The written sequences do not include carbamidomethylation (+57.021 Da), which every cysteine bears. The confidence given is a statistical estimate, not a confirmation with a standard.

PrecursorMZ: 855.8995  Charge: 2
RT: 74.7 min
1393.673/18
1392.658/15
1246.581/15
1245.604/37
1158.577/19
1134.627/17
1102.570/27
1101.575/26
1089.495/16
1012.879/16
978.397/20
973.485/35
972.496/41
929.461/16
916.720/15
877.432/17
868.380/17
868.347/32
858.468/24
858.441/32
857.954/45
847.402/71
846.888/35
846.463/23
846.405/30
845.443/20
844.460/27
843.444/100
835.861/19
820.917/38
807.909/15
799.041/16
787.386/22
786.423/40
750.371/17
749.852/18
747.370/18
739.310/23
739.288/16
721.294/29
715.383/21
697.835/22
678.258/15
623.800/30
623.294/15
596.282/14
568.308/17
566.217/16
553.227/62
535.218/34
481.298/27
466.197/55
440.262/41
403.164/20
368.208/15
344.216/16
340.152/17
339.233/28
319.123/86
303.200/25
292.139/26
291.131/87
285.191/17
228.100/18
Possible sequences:
- (+26)-EYFSWEGAFQHVGK (confidence 90%)
Theoretical neutral mass: 1709.7838 Da; Bond coverage: 9 of 13; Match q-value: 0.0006; Source protein: Elongation factor 1-gamma (EEF1G, P26641); Location: 415-428; Protein's organism: Homo sapiens; Order not shown by the fragments: E1-Y2, F9-Q10, V12-K14
Fragment matches: 303.200 y3; 440.262 y4; 715.383 y6; 786.423 y7; 843.444 y8; 972.496 y9; 1158.577 y10; 1245.604 y11; 623.294 y11^2; 1392.658 y12; 319.123 b2; 466.197 b3; 553.227 b4; 739.310 b5; 868.347 b6; 285.191 y3-H2O; 535.218 b4-H2O; 721.294 b5-H2O; 978.397 b8-H2O; 291.131 a2; 846.888 precursor-H2O^2; 847.402 precursor-NH3^2; 1393.673 y12+i

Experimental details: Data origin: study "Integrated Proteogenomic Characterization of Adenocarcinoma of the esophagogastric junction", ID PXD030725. Species: Homo sapiens. The sample: material: esophagogastric junction tissue. The proteins underwent trypsin digestion. Data acquired on autoflex.